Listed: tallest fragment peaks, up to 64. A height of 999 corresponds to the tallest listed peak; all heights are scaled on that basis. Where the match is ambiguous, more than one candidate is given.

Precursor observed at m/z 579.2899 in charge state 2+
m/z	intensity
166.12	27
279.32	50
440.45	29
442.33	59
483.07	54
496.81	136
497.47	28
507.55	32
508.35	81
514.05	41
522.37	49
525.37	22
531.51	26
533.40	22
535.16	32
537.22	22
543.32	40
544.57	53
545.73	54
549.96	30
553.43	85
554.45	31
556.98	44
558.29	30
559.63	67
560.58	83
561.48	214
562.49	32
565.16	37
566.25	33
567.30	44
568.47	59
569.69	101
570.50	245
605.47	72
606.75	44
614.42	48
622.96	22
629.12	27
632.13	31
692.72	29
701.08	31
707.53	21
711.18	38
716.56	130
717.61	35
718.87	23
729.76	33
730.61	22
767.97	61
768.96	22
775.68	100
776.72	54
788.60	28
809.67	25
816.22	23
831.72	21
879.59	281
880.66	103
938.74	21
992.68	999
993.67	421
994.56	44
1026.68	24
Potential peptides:
1. LPNPMYYIF, 0.99
Formula: C58H80N10O13S | Calculated monoisotopic mass: 1156.5627 Da | Mass error: +2.2 ppm | Explained intensity: 52% | Bonds covered: 4 of 8 | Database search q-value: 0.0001
Annotated peaks:
ion	m/z
y2	279.32
y3	442.33
b5	553.43
b5 isotope	554.45
parent-H2O 2+	570.50
y4	605.47
b6	716.56
b6 isotope	717.61
b7	879.59
b7 isotope	880.66
b8	992.68
b8 isotope	993.67

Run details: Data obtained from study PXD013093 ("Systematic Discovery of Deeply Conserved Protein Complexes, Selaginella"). The sample derives from Selaginella moellendorffii. Conditions of this sample: run type: fraction series; material: green tissue; extract: native protein extract, size exclusion chromatography; fraction: SEC fraction 26. Cleaved with trypsin. Mass spectrometer used: Orbitrap Fusion Lumos. Fragments were measured at unit resolution, so match them within 0.5 m/z.